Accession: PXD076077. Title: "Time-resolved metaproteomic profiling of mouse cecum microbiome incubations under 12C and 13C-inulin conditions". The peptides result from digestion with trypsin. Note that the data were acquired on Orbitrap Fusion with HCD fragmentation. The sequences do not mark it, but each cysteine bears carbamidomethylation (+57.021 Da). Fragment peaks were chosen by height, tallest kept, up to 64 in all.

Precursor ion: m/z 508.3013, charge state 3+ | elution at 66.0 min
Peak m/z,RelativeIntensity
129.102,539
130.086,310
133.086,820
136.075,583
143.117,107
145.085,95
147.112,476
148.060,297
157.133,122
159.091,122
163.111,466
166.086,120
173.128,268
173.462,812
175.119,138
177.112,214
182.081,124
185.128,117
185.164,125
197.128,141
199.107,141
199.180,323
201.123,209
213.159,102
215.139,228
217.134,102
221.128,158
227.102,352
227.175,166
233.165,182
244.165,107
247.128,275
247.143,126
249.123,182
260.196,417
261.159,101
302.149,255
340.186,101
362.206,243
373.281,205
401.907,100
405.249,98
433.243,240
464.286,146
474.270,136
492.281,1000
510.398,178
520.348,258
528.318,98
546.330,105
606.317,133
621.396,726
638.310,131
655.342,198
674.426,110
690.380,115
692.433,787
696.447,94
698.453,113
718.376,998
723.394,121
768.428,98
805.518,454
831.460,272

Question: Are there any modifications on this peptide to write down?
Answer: Modifications to report: none.

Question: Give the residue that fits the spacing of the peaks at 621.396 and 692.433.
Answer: Peak-to-peak difference 71.037; matches alanine (A), residue mass 71.037.

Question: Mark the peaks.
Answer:
147.112	y1
260.196	y2
373.281	y3
520.348	y4
621.396	y5
692.433	y6
805.518	y7
492.281	b4
718.376	b6
831.460	b7
129.102	y1-H2O
130.086	y1-NH3
674.426	y6-H2O
474.270	b4-H2O
464.286	a4
690.380	a6
157.133	int. LA-CO
173.128	int. LS-CO
185.128	int. LA
199.107	int. PE-CO
199.180	int. II-CO
201.123	int. LS
221.128	int. TF-CO
227.102	int. PE
227.175	int. II
233.165	int. FI-CO
249.123	int. TF
261.159	int. FI
340.186	int. PEL
362.206	int. TFI
433.243	int. LATF
136.075	immonium Y

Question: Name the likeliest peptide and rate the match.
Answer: KLSYPELATFIIK (confidence 0.99)

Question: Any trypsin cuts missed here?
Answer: 1; cleavage was missed after K1.

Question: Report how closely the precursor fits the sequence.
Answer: Calculated m/z: 508.3008; error: +0.9 ppm.

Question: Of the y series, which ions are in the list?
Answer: y1, y2, y3, y4, y5, y6 and y7.